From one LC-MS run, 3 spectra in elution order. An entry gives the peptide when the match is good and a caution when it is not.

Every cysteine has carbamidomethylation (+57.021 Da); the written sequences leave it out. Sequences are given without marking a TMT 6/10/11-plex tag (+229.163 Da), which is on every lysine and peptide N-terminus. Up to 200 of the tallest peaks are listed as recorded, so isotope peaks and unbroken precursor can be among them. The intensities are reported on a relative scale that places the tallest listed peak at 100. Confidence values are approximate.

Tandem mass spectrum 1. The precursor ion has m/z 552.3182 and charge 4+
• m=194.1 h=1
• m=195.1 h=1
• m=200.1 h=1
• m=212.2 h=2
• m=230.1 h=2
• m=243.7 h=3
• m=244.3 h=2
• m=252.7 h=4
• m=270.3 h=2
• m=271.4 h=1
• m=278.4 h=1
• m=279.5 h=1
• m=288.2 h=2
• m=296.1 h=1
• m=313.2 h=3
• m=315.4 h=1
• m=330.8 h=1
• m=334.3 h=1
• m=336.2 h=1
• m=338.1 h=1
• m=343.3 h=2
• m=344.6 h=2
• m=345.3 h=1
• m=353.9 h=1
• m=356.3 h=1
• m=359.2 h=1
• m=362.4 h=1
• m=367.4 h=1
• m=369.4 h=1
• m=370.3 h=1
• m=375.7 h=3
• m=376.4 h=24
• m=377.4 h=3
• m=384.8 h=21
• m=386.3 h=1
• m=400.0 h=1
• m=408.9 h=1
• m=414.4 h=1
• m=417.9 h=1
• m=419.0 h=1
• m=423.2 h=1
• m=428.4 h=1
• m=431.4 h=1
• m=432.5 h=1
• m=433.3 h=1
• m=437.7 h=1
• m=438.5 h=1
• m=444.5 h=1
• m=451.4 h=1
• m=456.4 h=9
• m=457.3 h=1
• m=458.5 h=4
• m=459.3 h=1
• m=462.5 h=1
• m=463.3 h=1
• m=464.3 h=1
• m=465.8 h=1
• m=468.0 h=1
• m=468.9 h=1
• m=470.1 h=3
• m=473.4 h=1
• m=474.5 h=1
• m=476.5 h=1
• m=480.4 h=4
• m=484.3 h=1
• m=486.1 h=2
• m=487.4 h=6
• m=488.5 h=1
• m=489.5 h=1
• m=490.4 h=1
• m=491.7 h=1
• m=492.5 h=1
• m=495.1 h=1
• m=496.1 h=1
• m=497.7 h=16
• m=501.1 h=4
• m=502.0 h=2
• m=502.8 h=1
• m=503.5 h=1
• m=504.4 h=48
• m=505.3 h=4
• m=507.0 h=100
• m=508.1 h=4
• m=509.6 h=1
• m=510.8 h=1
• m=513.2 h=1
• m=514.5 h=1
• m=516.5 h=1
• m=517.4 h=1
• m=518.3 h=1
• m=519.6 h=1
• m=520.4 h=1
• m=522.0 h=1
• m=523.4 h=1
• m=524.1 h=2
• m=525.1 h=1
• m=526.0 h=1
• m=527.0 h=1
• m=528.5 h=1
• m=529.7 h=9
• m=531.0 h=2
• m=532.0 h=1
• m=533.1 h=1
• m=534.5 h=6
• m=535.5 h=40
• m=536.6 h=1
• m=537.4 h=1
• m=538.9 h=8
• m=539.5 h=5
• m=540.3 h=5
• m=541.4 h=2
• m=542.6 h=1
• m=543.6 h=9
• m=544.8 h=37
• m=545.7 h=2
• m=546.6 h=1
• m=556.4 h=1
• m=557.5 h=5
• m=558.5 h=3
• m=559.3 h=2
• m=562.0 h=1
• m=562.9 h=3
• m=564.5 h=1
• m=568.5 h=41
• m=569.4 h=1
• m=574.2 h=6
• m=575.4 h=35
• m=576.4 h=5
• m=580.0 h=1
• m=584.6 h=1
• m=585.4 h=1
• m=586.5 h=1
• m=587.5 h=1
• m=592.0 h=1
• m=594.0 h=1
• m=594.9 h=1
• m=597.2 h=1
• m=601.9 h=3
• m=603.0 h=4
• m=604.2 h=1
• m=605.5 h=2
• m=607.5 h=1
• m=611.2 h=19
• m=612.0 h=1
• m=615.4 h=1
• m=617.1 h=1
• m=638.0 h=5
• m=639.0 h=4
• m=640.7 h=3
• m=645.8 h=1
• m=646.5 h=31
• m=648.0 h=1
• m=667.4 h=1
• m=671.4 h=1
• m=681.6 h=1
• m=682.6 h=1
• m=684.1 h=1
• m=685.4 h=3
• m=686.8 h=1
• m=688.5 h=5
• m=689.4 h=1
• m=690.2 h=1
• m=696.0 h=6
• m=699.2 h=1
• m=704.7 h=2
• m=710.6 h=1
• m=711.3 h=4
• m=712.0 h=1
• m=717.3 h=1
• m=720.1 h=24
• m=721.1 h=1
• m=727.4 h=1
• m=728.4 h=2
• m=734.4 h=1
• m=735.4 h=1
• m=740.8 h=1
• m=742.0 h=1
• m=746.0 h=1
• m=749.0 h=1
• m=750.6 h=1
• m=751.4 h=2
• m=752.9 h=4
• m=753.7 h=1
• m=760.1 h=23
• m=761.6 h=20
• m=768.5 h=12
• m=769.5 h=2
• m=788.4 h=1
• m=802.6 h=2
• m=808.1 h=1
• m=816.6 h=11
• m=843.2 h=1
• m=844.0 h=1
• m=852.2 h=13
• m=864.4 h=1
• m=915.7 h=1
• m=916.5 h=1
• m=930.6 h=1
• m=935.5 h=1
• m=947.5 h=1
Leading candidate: LITQT[-18.0106]FSHHNQLAQK, moderate or LIT[-18.0106]QTFSHHNQLAQK, very low
Explained peaks (top candidate): 252.7: y2(2+), 376.4: y1, 377.4: y1 13C, 384.8: b5(2+), 456.4: b2, 457.3: b2 13C, 487.4: y2-17, 488.5: y2-17 13C, 504.4: y2, 505.3: y2 13C, 507.0: b11(3+), 534.5: y7(2+), 544.8: b12(3+), 568.5: b13(3+), 575.4: y3, 576.4: y3 13C, 603.0: y8(2+), 611.2: b14(3+), 646.5: y9(2+), 688.5: y4, 689.4: y4 13C, 696.0: b10(2+), 720.1: y10(2+), 760.1: b11(2+), 761.6: y11(2+), 768.5: b5, 769.5: b5 13C, 816.6: y5 or b12(2+), 852.2: b13(2+)

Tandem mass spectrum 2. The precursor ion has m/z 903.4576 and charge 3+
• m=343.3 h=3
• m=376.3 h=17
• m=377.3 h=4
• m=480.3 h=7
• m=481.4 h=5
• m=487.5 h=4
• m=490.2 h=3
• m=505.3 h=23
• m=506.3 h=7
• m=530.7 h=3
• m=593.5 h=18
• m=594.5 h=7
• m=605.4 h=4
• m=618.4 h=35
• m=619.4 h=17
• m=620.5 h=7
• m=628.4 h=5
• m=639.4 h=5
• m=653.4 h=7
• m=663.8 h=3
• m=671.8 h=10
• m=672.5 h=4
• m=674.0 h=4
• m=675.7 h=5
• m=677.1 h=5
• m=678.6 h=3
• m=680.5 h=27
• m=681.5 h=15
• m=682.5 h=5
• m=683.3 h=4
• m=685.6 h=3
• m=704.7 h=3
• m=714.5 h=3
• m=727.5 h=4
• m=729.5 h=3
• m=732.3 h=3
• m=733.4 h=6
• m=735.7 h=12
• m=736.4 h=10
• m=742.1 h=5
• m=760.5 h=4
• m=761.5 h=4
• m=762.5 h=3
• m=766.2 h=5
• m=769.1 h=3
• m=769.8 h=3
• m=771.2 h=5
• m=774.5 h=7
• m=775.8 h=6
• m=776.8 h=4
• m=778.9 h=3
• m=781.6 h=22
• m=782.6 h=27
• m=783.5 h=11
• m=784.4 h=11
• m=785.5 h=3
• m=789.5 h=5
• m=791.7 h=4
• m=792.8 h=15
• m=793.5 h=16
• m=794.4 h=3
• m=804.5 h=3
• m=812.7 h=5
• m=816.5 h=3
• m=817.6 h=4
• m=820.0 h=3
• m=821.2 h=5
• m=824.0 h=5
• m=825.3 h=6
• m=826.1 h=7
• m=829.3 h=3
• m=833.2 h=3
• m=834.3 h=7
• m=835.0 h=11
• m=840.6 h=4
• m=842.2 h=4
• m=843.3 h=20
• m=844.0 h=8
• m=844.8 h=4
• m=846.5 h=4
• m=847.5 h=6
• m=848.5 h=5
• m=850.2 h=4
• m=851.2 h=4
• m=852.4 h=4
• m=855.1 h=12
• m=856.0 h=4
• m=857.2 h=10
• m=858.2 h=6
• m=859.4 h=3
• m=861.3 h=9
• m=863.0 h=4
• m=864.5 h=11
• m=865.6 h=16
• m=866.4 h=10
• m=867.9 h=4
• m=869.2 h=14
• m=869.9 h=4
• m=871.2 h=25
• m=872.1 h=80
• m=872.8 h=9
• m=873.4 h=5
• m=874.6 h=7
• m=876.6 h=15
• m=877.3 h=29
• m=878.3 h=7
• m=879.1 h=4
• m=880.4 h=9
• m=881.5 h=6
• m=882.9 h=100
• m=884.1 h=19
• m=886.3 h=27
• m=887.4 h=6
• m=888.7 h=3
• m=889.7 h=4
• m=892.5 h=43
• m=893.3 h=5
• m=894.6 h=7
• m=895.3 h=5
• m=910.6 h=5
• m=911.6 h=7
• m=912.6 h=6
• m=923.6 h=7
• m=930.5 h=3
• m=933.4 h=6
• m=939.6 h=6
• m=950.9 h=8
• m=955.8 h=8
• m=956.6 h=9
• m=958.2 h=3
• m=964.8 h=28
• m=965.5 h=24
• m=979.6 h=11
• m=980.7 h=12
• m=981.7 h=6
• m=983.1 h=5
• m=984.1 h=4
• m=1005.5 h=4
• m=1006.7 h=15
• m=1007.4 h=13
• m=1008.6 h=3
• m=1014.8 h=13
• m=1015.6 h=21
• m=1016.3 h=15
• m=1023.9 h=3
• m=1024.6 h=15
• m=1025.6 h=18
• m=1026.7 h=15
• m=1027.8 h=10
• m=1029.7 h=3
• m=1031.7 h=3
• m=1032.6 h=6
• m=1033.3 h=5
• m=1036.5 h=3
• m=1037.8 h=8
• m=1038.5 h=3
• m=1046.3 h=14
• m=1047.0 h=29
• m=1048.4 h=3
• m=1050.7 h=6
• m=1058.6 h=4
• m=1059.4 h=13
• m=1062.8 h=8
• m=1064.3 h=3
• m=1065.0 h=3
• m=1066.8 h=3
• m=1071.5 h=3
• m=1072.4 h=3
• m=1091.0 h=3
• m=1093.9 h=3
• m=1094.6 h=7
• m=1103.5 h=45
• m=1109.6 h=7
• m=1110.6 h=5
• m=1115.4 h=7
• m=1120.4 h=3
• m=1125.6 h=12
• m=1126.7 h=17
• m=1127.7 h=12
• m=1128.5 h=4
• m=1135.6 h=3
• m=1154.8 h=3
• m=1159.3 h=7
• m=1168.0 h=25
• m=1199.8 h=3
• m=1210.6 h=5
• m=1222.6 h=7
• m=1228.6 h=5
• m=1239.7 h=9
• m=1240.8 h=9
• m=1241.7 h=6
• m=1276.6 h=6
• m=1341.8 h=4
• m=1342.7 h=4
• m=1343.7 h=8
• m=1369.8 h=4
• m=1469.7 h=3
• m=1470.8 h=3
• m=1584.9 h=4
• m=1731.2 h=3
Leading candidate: LHISPSN[+0.9840]M[+15.9949]TNQNTNEYLEK, high
Mods: deamidation on N7 and oxidation on M8 | Precursor error: -0.7 ppm
Explained peaks: 343.3: b1, 376.3: y1, 377.3: y1 13C, 480.3: b2, 505.3: y2, 506.3: y2 13C, 593.5: b3, 594.5: b3 13C, 618.4: y3, 619.4: y3 13C, 671.8: b10(2+), 680.5: b4, 681.5: b4 13C, 735.7: b11(2+), 781.6: y4, 792.8: b12(2+), 843.3: b13(2+), 846.5: b6-18, 864.5: b6, 865.6: y12(2+), 892.5: y5-18, 910.6: y5, 964.8: b15(2+), 979.6: b7, 1024.6: y6, 1046.3: b16(2+), 1125.6: y7, 1126.7: b8, 1127.7: b8 13C, 1239.7: y8, 1240.8: y8 13C, 1341.8: b10, 1342.7: b10 13C

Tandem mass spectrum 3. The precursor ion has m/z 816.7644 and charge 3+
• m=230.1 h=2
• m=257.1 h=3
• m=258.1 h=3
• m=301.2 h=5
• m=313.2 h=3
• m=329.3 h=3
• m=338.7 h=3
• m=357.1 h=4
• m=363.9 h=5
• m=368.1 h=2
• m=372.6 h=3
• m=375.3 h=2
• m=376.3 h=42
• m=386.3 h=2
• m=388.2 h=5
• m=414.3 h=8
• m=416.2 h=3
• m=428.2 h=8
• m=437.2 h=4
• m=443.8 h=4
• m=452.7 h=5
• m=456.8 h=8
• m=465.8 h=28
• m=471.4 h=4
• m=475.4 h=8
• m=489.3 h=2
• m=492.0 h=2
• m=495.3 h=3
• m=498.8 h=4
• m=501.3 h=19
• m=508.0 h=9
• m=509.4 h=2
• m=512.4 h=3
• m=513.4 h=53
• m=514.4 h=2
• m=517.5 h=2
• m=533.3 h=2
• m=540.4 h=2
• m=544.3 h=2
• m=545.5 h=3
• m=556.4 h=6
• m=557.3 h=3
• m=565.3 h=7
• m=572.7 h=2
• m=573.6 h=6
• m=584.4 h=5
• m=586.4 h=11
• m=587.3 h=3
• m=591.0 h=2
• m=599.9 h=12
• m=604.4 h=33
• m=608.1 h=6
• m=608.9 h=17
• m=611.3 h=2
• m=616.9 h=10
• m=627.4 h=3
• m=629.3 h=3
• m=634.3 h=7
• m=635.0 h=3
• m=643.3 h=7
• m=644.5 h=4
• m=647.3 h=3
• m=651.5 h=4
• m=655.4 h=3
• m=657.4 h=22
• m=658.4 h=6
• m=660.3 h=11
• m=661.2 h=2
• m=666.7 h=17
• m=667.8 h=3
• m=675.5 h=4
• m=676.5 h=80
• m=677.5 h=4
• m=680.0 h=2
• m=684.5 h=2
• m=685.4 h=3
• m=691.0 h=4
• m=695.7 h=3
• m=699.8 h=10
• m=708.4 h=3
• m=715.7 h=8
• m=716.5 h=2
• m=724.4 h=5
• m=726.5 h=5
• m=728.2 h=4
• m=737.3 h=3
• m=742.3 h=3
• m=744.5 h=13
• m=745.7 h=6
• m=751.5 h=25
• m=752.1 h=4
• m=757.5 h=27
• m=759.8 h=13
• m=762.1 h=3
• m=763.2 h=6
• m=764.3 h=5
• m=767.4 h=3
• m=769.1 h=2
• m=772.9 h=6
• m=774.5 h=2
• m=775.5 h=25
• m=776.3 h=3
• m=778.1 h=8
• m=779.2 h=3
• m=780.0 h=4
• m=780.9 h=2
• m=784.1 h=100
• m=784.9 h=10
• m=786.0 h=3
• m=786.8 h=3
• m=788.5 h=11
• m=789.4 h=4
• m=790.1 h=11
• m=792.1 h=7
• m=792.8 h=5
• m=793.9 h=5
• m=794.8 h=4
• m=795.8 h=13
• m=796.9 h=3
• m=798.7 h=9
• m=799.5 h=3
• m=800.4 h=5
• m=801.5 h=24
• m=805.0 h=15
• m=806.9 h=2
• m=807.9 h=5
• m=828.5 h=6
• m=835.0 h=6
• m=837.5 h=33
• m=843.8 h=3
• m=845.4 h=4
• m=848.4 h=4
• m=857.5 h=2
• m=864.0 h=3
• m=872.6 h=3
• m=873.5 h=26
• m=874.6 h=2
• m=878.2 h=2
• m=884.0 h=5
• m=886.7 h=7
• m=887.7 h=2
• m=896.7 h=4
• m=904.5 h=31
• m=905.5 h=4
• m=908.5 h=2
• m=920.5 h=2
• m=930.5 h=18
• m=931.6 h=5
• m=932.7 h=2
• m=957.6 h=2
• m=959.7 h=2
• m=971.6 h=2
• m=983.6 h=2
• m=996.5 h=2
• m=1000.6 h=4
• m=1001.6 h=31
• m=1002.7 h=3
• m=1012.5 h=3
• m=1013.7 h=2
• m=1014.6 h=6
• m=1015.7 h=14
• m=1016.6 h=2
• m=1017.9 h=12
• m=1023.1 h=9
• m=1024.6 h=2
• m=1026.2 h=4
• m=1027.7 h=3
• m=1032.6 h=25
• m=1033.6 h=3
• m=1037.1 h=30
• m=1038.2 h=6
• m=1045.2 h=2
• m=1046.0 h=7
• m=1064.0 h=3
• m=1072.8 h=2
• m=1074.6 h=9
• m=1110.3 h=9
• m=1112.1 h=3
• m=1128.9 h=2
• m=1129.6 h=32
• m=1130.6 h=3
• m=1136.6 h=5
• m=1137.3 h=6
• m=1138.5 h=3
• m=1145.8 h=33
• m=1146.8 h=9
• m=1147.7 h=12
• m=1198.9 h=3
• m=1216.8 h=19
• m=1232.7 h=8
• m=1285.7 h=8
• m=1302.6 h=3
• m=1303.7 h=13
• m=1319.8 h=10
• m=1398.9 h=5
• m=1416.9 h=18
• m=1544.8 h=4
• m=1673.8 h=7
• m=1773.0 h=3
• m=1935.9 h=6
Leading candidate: AIGS[+27.9949]ASEGAQSSLQEVYHK, high
Mods: formylation on S4 | Precursor error: +0.6 ppm
Explained peaks: 301.2: b1, 376.3: y1, 386.3: a2, 414.3: b2, 465.8: b8(2+), 471.4: b3, 501.3: b9(2+), 513.4: y2, 514.4: y2 13C, 586.4: b4, 587.3: b4 13C, 599.9: b11-18(2+), 608.9: b11(2+), 616.9: y8(2+), 657.4: b5, 660.3: y9(2+) or y16(3+), 676.5: y3, 677.5: y3 13C, 699.8: b13-18(2+), 724.4: y10(2+), 744.5: b6, 757.5: y4-18, 759.8: y11(2+), 775.5: y4, 776.3: y4 13C, 788.5: y12(2+), 837.5: b15(2+), 873.5: b7, 874.6: b7 13C, 904.5: y5, 905.5: y5 13C, 930.5: b8, 931.6: b8 13C, 1001.6: b9, 1002.7: b9 13C, 1014.6: y6-18, 1015.7: y6-17, 1016.6: y6-17 13C, 1017.9: y17(2+), 1032.6: y6, 1033.6: y6 13C, 1037.1: b18(2+), 1074.6: y18(2+), 1129.6: b10, 1130.6: b10 13C, 1145.8: y7, 1146.8: y7 13C, 1216.8: b11, 1232.7: y8, 1285.7: b12-18, 1303.7: b12, 1319.8: y9, 1416.9: b13, 1544.8: b14, 1673.8: b15, 1773.0: b16, 1935.9: b17

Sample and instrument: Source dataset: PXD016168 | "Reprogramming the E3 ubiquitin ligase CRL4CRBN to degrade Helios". The sample derives from Homo sapiens. The study develops small-molecule molecular glues that reprogram the CRL4-CRBN E3 ligase to degrade the Treg transcription factor Helios. Global proteomics in Jurkat cells treated with DMSO (triplicate) or 1 µM of compound ALV1 or ALV2 for 4 hours assesses degradation selectivity, with all conditions multiplexed in one TMT 11-plex pool analysed as 24 fractions. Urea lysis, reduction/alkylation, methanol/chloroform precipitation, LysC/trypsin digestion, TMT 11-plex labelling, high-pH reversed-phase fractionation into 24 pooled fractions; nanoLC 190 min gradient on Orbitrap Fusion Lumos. Conditions of this sample: run type: fraction series; strain: Jurkat; material: cells; health: T-cell acute lymphoblastic leukemia cell line; time: 4 hours; tmt channels: vehicle (DMSO) x3, ALV1 1 µM, ALV2 1 µM; fraction: 8. The proteins underwent trypsin digestion. Fragmentation by CID; spectra measured on Orbitrap Fusion Lumos. Low-resolution MS/MS; allow 0.5 m/z on fragment masses.